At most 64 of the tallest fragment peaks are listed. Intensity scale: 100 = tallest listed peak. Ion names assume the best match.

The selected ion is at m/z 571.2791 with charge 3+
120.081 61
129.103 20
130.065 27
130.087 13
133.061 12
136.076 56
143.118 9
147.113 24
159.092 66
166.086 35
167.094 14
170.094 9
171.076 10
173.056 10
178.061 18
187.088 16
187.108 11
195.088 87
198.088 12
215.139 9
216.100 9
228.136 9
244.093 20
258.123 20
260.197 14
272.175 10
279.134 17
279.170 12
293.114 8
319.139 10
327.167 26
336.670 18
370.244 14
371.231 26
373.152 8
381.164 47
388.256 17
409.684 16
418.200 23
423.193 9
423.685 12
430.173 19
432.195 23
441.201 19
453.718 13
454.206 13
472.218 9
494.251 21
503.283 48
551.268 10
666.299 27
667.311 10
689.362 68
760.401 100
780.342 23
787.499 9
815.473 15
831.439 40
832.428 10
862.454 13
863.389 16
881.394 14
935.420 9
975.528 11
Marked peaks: 147.113 = y1 | 260.197 = y2 | 388.256 = y3 | 503.283 = y4 | 689.362 = y5 | 760.401 = y6 | 831.439 = y7 | 195.088 = b2 | 381.164 = b3 | 494.251 = b4 | 551.268 = b5 | 666.299 = b6 | 780.342 = b7 | 881.394 = b8 | 441.201 = b8++ | 129.103 = y1-H2O | 130.087 = y1-NH3 | 370.244 = y3-H2O | 371.231 = y3-NH3 | 336.670 = y5-NH3++ | 432.195 = b8-H2O++ | 167.094 = a2 | 173.056 = int. GD | 198.088 = int. NT-H2O | 216.100 = int. NT | 244.093 = int. DQ | 258.123 = int. AW | 373.152 = int. AWD | 430.173 = int. WDQ | 472.218 = int. WLGD | 159.092 = immonium W
Ranking:
* GHWLGDNTAAWDQLK - 99%
PTMs: none; Formula: C77H110N22O23; Theoretical neutral mass: 1710.8114 Da; Share of listed intensity explained: 61%; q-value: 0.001; Source protein: Maltase-glucoamylase (MGAM, O43451); Taxon: Homo sapiens

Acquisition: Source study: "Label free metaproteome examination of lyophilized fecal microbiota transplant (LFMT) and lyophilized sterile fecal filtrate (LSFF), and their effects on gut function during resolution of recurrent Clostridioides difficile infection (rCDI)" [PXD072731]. Organism: Homo sapiens. Cleaved with trypsin. Which instrument and fragmentation? Orbitrap Exploris 480 and HCD.